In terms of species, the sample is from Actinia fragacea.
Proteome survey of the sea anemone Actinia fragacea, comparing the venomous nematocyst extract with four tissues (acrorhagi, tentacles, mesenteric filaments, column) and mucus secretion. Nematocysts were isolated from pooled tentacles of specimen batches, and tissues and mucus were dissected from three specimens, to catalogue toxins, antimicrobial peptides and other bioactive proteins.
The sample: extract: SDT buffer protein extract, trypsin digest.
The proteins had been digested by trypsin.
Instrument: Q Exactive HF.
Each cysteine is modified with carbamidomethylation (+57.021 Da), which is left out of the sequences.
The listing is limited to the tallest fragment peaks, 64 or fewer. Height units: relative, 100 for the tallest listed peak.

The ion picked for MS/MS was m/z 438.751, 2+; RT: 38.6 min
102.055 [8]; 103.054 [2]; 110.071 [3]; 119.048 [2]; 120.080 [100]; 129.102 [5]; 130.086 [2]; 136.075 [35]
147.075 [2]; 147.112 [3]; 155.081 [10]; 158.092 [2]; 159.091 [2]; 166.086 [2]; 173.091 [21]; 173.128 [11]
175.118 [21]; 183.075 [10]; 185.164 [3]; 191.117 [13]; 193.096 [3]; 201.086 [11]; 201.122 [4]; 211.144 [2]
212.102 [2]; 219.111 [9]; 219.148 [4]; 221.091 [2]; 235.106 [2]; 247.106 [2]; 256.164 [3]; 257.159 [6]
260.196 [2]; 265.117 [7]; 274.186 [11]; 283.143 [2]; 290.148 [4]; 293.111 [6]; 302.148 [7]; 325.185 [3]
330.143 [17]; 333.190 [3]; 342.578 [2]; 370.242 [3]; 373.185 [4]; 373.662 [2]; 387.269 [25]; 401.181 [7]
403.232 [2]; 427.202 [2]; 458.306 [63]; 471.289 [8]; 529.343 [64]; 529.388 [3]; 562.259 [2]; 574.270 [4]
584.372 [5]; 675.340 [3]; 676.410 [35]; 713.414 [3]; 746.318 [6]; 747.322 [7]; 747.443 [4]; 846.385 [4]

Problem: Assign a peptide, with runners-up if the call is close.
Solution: {"EAFAALVR": "99%"}

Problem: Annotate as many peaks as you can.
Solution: y1 (175.118), y2 (274.186), y3 (387.269), y4 (458.306), y5 (529.343), y6 (676.410), y7 (747.443), b2 (201.086), y1-NH3 (158.092), y2-NH3 (257.159), y3-NH3 (370.242), b2-H2O (183.075), b3-H2O (330.143), b4-H2O (401.181), a1 (102.055), a2 (173.091), AF-CO internal (191.117), AF internal (219.111), AAL internal (256.164), AFA internal (290.148), FAAL internal (403.232), immonium F (120.080)

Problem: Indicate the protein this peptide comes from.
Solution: Flotillin-2a-like (LOC116288931, A0A6P8H8U5, Actinia tenebrosa), residues 128 to 135.

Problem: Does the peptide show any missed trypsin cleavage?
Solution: Missed sites: 0.